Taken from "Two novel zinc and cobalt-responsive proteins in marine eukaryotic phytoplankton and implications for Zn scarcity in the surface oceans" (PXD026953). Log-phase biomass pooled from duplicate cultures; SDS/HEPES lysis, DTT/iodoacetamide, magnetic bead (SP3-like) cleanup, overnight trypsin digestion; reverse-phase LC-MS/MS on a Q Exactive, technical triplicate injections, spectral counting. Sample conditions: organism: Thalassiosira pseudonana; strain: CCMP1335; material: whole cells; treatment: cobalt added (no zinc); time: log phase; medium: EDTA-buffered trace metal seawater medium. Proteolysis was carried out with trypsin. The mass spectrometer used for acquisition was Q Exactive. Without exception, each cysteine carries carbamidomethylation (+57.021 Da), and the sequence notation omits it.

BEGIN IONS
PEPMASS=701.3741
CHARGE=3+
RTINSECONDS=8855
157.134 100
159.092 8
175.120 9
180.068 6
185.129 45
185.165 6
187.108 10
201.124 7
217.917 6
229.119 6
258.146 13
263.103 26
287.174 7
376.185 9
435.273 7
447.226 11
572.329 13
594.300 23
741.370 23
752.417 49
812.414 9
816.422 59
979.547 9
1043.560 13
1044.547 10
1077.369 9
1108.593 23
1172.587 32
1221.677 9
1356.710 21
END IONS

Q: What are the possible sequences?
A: ALFDLSVAIENLPM[Oxidation]HFLR
Reliability: confident, 99%

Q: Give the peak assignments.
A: y1 = 175.120, y3 = 435.273, y4 = 572.329, y6 = 816.422, y8 = 1043.560, y9 = 1172.587, y11 = 1356.710, b2 = 185.129, b4 = 447.226, y6-CH4SO = 752.417, y8-CH4SO = 979.547, y9-CH4SO = 1108.593, y10-CH4SO = 1221.677, a2 = 157.134, int SV = 187.108, int LS = 201.124, int DL = 229.119, int SVA = 258.146, int FD = 263.103, int LFD = 376.185

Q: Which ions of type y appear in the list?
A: y1, y3, y4, y6, y8, y9 and y11.

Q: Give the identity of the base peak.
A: The signal at m/z 157.134 is annotated a2: the first 2 residues (AL), charge 1+, minus CO.